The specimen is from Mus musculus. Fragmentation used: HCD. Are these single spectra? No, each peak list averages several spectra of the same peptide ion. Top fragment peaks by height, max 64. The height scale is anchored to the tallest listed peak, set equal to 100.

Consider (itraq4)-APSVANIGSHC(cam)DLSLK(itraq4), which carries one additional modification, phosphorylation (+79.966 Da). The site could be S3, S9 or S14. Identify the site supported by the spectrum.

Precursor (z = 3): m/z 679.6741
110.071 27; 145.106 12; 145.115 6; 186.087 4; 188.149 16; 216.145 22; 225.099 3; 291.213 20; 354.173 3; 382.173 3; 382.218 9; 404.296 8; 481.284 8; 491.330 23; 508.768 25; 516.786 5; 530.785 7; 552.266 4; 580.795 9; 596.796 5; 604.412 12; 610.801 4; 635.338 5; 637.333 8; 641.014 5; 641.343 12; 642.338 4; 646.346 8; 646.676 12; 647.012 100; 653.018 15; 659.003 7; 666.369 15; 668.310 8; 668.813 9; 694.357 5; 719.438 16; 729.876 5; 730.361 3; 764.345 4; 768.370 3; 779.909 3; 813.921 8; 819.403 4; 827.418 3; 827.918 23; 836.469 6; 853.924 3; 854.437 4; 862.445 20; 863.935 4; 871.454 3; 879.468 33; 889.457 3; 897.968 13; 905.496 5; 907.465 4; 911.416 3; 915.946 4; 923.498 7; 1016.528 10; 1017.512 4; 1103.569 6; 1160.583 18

Site assignment: S3 ((itraq4)-APS(ph)VANIGSHC(cam)DLSLK(itraq4)). Supporting ion data: y(9)(2+) at 580.795, y(10)(2+) at 637.333 and y(9) at 1160.583. Fit: S3, not S9. Looking at y(3) at 491.330, y(7)(2+) at 508.768 and y(6) at 879.468, the match is with S3, not with S14.

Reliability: 99%
Annotation: 110.071 (imm. H), 145.106 (intact tag), 186.087 (int AN), 188.149 (a(1)), 216.145 (b(1)), 225.099 (int SH), 291.213 (y(1)), 382.218 (b(3)-H3PO4), 404.296 (y(2)), 481.284 (b(4)-H3PO4), 491.330 (y(3)), 508.768 (y(7)(2+)), 530.785 (b(10)-H3PO4(2+)), 580.795 (y(9)(2+)), 604.412 (y(4)), 610.801 (b(11)-H3PO4(2+)), 637.333 (y(10)(2+)), 647.012 (precursor-H3PO4(3+)), 666.369 (b(6)-H3PO4), 668.310 (b(12)-H3PO4(2+)), 668.813 (b(12)-H3PO4(2+)+i), 694.357 (y(11)(2+)), 719.438 (y(5)), 729.876 (y(12)(2+)), 764.345 (b(6)), 768.370 (b(14)-H3PO4(2+)), 813.921 (y(14)-H3PO4(2+)), 836.469 (b(8)-H3PO4), 862.445 (y(6)-NH3), 879.468 (y(6)), 923.498 (b(9)-H3PO4), 1016.528 (y(7)), 1103.569 (y(8)), 1160.583 (y(9))